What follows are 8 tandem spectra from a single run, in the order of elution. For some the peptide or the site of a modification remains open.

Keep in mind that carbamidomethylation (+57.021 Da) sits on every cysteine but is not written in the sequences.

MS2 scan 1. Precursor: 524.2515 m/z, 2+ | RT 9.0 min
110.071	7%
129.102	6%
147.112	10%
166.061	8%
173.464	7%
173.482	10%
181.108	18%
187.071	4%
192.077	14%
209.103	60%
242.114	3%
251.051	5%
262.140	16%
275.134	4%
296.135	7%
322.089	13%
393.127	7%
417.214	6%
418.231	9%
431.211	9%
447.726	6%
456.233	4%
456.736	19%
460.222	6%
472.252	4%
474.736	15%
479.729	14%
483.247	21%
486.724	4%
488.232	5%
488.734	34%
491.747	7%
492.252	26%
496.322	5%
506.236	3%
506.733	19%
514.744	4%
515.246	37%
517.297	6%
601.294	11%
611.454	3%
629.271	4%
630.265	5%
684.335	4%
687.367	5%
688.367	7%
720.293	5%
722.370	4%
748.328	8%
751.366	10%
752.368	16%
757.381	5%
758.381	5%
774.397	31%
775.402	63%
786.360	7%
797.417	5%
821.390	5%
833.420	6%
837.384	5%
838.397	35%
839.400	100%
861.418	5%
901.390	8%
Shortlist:
1) AHSSM[Oxidation]VGVDK as its M+1 isotope: 0.99
Calculated mass: 1045.4862 Da
Backbone bonds with an ion: 7 of 9
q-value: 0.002
Order taken from the database: S4-M5, G7-V8
Fragment matches:
- y1+, 147.112
- y2+, 262.140
- y4+, 418.231
- y5+, 517.297
- y7+, 751.366
- y8+, 838.397
- y9++, 488.232
- b2+, 209.103
- b3+, 296.135
- b6+, 629.271
- y1-H2O+, 129.102
- y7-CH4SO+, 687.367
- y8-CH4SO+, 774.397
- y9-CH4SO++, 456.233
- a2+, 181.108
- parent-H2O++, 514.744
- imm. H, 110.071
- y9-CH4SO++ isotope, 456.736
- y9++ isotope, 488.734
- parent-H2O++ isotope, 515.246
- y7-CH4SO+ isotope, 688.367
- y7+ isotope, 752.368
- y8-CH4SO+ isotope, 775.402
- y8+ isotope, 839.400

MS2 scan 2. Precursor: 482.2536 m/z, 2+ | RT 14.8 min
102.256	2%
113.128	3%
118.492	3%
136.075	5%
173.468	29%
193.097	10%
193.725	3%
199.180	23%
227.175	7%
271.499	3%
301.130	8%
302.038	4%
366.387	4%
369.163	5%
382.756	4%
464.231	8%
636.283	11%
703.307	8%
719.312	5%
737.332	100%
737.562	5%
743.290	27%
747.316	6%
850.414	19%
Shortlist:
1) ILTGDTSEK: 0.99
Calculated mass: 962.4920 Da
Backbone bonds with an ion: 4 of 8
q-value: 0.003
Order taken from the database: G4-D5, T6-K9
Fragment matches:
- y4+, 464.231
- y6+, 636.283
- y7+, 737.332
- y7++, 369.163
- y8+, 850.414
- b2+, 227.175
- y7-H2O+, 719.312
- a2+, 199.180

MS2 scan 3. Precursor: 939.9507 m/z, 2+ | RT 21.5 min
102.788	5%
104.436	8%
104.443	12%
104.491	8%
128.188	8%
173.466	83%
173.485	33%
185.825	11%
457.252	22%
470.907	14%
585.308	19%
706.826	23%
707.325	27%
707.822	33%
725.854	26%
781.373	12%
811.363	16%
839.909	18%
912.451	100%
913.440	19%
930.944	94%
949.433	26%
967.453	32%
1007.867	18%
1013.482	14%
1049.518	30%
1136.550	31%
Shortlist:
1) EAVESNLSHPTEGAPQGR: 0.90
Calculated mass: 1877.8868 Da
Backbone bonds with an ion: 7 of 17
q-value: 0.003
Order taken from the database: E1-A2, V3-E4, S5-L7, P10-E12, G13-A14, P15-R18
Fragment matches:
- y4+, 457.252
- y6+, 585.308
- y9+, 912.451
- y10+, 1049.518
- y11+, 1136.550
- y14++, 725.854
- y16++, 839.909
- b9+, 967.453
- y15-H2O++, 781.373
- b9-H2O+, 949.433
- parent-H2O++, 930.944

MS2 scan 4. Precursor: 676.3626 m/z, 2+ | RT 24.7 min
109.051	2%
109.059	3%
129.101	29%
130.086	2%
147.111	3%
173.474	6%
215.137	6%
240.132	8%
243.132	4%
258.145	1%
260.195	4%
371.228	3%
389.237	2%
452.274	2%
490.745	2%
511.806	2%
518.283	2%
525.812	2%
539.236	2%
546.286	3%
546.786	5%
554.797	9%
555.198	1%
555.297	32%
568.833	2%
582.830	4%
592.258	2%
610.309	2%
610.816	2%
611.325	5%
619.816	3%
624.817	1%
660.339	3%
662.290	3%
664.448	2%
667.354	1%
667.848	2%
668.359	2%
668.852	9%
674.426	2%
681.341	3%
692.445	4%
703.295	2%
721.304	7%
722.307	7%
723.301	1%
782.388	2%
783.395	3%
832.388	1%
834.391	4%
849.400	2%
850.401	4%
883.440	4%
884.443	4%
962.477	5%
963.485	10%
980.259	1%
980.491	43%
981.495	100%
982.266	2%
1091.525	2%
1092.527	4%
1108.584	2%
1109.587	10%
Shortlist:
1) LEKPTTYEEIK as its M+1 isotope: 0.99
Calculated mass: 1349.7078 Da
Backbone bonds with an ion: 9 of 10
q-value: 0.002
Order taken from the database: L1-E2
Fragment matches:
- y1+, 147.111
- y2+, 260.195
- y3+, 389.237
- y4+, 518.283
- y5+, 681.341
- y6+, 782.388
- y7+, 883.440
- y8+, 980.491
- y8++, 490.745
- y9+, 1108.584
- y9++, 554.797
- b2+, 243.132
- b3+, 371.228
- b8+, 962.477
- b9+, 1091.525
- y1-H2O+, 129.101
- y1-NH3+, 130.086
- y9-NH3++, 546.286
- y10-H2O++, 610.309
- a2+, 215.137
- parent-NH3++, 667.354
- internal-PTTYE, 592.258
- internal-PTTYEE, 721.304
- y9-NH3++ isotope, 546.786
- y9++ isotope, 555.297
- y10-H2O++ isotope, 610.816
- internal-PTTYEE isotope, 722.307
- y6+ isotope, 783.395
- y7+ isotope, 884.443
- b8+ isotope, 963.485
- y8+ isotope, 981.495
- b9+ isotope, 1092.527
- y9+ isotope, 1109.587

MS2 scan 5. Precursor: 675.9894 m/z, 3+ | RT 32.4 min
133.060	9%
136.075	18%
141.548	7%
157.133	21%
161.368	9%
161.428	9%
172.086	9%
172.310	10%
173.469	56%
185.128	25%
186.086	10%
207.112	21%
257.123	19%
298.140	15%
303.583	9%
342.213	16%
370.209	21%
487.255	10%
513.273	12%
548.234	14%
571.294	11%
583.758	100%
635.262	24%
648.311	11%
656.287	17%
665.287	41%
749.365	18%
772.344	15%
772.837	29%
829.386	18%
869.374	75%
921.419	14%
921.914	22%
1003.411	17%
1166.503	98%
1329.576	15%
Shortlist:
1) IAGGAIDVYPAEPHSN[Deamidated]GDNK: 0.65
2) IAGGAIDVYPAEPHSNGDN[Deamidated]K: 0.20
3) none of these: 0.15
The doubt is over which residue is modified.
Fragment matches, taking the likeliest candidate:
- y5+, 548.234
- y6+, 635.262
- y8+, 869.374
- y11+, 1166.503
- y11++, 583.758
- y12+, 1329.576
- y12++, 665.287
- y14++, 772.344
- y18++, 921.419
- b2+, 185.128
- b5+, 370.209
- y12-H2O++, 656.287
- a2+, 157.133
- a5+, 342.213
- internal-AGG, 186.086
- internal-AGGA, 257.123
- internal-PAE, 298.140
- imm. Y, 136.075
- y18++ isotope, 921.914

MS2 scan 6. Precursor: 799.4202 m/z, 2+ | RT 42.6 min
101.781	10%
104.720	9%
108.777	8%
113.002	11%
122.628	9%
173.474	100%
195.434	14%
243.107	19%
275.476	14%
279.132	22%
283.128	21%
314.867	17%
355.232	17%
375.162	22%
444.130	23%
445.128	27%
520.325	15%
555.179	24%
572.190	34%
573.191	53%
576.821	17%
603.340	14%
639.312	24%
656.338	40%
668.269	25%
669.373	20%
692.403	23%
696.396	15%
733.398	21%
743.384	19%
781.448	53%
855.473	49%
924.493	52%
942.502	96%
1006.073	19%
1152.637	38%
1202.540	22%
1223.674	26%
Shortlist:
1) LGIHVTAYSPLANQN: 0.99
Calculated mass: 1596.8260 Da
Backbone bonds with an ion: 8 of 14
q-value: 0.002
Order taken from the database: L1-V5, T6-A7, P10-L11
Fragment matches:
- y3+, 375.162
- y6+, 656.338
- b5+, 520.325
- b7+, 692.403
- b8+, 855.473
- b9+, 942.502
- b11+, 1152.637
- b11++, 576.821
- b12+, 1223.674
- b13++, 669.373
- b14++, 733.398
- y2-H2O+, 243.107
- y6-NH3+, 639.312
- b9-H2O+, 924.493
- b12-H2O++, 603.340

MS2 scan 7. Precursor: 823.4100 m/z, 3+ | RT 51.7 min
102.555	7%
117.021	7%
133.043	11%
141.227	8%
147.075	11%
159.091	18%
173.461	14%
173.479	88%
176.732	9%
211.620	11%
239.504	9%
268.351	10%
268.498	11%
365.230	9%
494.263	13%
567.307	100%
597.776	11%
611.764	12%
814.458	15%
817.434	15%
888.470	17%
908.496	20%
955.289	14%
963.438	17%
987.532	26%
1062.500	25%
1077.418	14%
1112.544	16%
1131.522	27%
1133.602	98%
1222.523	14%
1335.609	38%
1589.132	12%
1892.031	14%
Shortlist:
1) EAGVHPGEWVCIPGAGGGLGHLAVQ: 0.90
Calculated mass: 2467.2067 Da
Backbone bonds with an ion: 6 of 24
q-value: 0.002
Order taken from the database: E1-W9, P13-A15, G16-V24
Fragment matches:
- y1+, 147.075
- y10+, 908.496
- y13+, 1133.602
- y13++, 567.307
- b9+, 963.438
- b10+, 1062.500
- b11+, 1222.523
- b11++, 611.764
- b12+, 1335.609
- imm. C(cam), 133.043
- imm. W, 159.091

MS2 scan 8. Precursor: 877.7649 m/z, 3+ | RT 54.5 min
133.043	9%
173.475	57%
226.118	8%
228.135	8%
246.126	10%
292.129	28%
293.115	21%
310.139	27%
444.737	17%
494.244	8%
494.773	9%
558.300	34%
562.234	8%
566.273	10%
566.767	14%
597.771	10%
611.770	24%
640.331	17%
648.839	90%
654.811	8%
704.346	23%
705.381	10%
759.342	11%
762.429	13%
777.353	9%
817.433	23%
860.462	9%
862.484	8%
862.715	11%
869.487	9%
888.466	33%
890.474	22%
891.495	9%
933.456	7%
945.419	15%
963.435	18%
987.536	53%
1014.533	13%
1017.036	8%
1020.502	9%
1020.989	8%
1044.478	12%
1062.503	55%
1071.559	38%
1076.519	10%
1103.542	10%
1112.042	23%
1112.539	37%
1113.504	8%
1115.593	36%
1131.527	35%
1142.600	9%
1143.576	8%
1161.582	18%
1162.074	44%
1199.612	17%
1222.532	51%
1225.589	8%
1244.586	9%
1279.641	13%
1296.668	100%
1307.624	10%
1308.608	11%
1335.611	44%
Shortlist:
1) EAGVHPGEWVCIPGAGGGLGHLAVQY: 0.99
Calculated mass: 2630.2700 Da
Backbone bonds with an ion: 15 of 25
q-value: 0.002
Order taken from the database: E1-H5, G7-E8, G17-L22
Fragment matches:
- y2+, 310.139
- y10+, 1014.533
- y11+, 1071.559
- y12+, 1142.600
- y13+, 1199.612
- y14+, 1296.668
- y14++, 648.839
- y15++, 705.381
- y20++, 1020.989
- b5+, 494.244
- b8+, 777.353
- b9+, 963.435
- b10+, 1062.503
- b11+, 1222.532
- b11++, 611.770
- b12+, 1335.611
- b22++, 1076.519
- b23++, 1112.042
- b24++, 1161.582
- b25++, 1225.589
- y2-H2O+, 292.129
- y2-NH3+, 293.115
- y14-NH3+, 1279.641
- y14-NH3++, 640.331
- b8-H2O+, 759.342
- b9-H2O+, 945.419
- b10-H2O+, 1044.478
- a12+, 1307.624
- internal-PGA, 226.118
- internal-VQ, 228.135
- imm. C(cam), 133.043
- b23++ isotope, 1112.539
- b24++ isotope, 1162.074

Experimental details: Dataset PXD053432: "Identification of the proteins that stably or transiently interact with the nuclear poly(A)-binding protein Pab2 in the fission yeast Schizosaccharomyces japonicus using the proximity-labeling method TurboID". The sample comes from Schizosaccharomyces japonicus. Conditions of this sample: material: vegetative cells; genotype: parental strain (untagged); treatment: no bait (parental control); extract: streptavidin enrichment of biotinylated proteins. Protein digestion was performed with trypsin. The measurements used Orbitrap Fusion as the mass spectrometer and HCD for fragmentation.